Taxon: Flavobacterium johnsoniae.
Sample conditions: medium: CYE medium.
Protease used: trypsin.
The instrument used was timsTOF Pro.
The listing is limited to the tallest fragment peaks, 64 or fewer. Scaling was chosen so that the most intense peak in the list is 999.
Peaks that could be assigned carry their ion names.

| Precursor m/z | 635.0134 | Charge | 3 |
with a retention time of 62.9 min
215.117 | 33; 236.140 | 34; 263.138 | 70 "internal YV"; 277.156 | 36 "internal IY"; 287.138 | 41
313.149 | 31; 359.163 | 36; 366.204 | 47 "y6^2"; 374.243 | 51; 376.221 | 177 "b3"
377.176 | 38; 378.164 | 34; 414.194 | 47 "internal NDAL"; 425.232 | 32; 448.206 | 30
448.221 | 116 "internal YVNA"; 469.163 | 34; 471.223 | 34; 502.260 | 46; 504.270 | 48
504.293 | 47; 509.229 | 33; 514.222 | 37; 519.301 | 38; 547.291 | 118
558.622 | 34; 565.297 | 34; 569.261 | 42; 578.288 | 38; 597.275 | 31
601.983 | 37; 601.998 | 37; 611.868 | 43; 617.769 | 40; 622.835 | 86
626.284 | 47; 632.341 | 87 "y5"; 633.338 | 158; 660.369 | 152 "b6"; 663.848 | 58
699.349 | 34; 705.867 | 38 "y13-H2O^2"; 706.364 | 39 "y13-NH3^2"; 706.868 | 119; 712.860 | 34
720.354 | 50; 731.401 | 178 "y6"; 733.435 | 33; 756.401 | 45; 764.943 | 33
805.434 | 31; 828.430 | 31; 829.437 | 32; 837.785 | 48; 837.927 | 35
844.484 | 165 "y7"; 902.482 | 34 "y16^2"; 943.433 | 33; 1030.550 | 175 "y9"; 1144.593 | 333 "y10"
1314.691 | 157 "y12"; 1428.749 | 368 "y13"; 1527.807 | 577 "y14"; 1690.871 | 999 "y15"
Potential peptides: {"VIYVNAVNDALVEEAKR": "very strong"}
Mods: none
Elemental formula: C84H139N23O27
Calculated monoisotopic mass: 1902.0211 Da
Explained intensity: 65%
Protein: RemB (remB, A5FJC9)
Organism: Flavobacterium johnsoniae
Measured neutral mass: 1902.018 Da